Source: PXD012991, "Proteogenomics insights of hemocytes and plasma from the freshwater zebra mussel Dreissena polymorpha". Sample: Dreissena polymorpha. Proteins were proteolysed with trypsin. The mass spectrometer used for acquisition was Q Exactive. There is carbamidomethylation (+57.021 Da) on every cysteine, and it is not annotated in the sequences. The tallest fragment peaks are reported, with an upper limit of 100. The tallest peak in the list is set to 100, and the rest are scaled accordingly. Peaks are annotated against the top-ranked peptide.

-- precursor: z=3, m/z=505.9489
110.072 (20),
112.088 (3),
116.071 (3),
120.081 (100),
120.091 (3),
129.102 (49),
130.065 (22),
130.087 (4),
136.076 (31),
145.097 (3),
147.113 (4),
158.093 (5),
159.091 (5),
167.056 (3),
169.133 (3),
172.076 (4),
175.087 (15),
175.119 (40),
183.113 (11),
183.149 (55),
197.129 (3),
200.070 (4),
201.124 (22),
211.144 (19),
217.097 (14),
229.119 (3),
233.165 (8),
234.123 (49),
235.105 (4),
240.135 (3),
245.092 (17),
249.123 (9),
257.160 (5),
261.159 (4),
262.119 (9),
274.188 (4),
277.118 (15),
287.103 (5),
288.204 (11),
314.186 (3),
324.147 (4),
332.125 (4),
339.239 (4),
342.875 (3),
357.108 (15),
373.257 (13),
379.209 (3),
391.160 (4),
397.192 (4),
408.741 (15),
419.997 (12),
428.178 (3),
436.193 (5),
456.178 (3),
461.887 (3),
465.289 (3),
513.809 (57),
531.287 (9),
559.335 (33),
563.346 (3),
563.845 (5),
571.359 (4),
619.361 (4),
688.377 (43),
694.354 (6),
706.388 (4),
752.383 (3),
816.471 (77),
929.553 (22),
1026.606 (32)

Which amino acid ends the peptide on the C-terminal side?
The residue is arginine (R).

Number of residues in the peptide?
12 residues long.

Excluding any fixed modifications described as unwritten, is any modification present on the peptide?
The answer is no.

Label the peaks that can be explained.
175.119 (y1), 274.188 (y2), 373.257 (y3), 559.335 (y4), 688.377 (y5), 816.471 (y6), 408.741 (y6^2), 929.553 (y7), 465.289 (y7^2), 1026.606 (y8), 513.809 (y8^2), 563.346 (y9^2), 262.119 (b2), 391.160 (b3), 158.093 (y1-NH3), 257.160 (y2-NH3), 245.092 (b2-NH3), 234.123 (a2), 169.133 (int VP-CO), 183.149 (int PI-CO), 197.129 (int VP), 201.124 (int EV-CO), 211.144 (int PI), 229.119 (int EV), 249.123 (int FE-CO), 277.118 (int FE), 339.239 (int PIK), 112.088 (immonium R-NH3), 120.081 (immonium F), 159.091 (immonium W)

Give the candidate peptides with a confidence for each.
NFEVPIKEWVVR (0.99)